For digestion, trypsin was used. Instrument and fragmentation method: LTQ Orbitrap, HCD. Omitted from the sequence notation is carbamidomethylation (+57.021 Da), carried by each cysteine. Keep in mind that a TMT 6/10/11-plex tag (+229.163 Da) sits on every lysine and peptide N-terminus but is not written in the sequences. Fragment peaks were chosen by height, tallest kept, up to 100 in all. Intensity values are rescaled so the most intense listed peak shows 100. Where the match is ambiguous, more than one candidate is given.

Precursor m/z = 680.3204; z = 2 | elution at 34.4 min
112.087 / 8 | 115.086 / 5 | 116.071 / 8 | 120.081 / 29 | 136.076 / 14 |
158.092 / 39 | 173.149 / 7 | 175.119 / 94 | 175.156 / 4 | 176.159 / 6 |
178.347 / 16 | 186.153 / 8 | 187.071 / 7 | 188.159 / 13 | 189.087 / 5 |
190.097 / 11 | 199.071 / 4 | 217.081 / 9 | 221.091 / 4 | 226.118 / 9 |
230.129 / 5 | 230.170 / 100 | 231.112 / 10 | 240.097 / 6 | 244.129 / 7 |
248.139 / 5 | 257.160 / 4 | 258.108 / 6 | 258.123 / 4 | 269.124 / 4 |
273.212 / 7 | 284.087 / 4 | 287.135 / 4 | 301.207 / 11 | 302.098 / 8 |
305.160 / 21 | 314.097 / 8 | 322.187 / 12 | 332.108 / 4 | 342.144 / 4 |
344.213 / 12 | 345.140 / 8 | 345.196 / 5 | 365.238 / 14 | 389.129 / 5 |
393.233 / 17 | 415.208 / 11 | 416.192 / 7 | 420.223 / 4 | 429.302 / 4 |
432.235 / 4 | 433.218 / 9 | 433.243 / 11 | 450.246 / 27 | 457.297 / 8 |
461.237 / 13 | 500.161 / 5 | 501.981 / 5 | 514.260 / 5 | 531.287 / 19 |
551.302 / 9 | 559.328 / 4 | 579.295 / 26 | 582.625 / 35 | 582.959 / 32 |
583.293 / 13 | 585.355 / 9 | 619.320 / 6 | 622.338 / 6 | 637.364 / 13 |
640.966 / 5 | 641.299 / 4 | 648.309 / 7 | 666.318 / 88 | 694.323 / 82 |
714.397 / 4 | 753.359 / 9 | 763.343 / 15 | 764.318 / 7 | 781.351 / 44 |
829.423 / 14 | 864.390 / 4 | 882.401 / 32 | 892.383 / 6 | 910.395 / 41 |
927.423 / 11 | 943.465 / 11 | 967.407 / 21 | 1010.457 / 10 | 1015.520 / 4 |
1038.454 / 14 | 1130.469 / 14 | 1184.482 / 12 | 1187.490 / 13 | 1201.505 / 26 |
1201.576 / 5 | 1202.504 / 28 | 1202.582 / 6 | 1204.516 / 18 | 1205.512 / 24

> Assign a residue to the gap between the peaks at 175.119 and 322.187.
A residue mass of 147.068, that of phenylalanine (F), matches the observed gap of 147.068.

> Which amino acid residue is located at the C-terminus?
The residue is arginine (R).

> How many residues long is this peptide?
Residues: 9.

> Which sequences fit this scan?
YGEDSEQFR (0.99)

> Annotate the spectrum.
230.170 tag ion, 175.119 y1, 666.318 y5, 694.323 b4, 781.351 b5, 910.395 b6, 158.092 y1-NH3, 882.401 a6, 120.081 imm F, 579.295 b3, 967.407 y8, 305.160 y2-NH3, 393.233 b1, 763.343 b5-H2O, 365.238 a1, 136.076 imm Y, 1038.454 b7, 322.187 y2, 1010.457 a7, 217.081 internal SE, 551.302 a3, 433.218 y3-NH3, 753.359 a5, 314.097 internal EDS-H2O, 112.087 imm R-NH3, 345.140 internal SEQ, 302.098 internal GED, 187.071 internal GE, 648.309 y5-H2O, 764.318 y6-NH3, 258.108 internal EQ, 240.097 internal EQ-H2O, 892.383 b6-H2O, 389.129 internal GEDS, 189.087 internal SE-CO, 432.235 y3-H2O, 199.071 internal SE-H2O, 332.108 internal EDS, 284.087 internal GED-H2O